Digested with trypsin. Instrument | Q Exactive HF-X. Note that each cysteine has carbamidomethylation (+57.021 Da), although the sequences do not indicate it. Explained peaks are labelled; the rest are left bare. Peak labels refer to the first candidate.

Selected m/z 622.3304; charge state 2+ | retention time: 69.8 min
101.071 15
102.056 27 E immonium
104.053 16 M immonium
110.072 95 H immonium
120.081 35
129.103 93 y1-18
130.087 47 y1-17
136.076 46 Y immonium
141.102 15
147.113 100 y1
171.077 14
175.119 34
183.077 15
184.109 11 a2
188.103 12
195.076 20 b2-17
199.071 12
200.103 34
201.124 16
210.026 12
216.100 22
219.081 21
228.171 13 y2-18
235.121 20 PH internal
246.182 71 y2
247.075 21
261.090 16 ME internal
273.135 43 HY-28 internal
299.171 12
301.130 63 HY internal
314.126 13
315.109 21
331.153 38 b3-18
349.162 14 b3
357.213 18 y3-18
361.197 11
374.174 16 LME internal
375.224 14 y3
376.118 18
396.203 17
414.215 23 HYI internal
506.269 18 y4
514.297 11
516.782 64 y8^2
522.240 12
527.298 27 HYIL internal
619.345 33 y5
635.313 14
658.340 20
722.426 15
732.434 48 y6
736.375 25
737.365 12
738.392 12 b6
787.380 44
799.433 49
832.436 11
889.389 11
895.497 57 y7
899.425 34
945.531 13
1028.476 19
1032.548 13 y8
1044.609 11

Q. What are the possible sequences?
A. NPHYILMEVK
Certainty: 99%
Next best: none in contention

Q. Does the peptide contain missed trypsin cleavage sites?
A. Zero missed sites.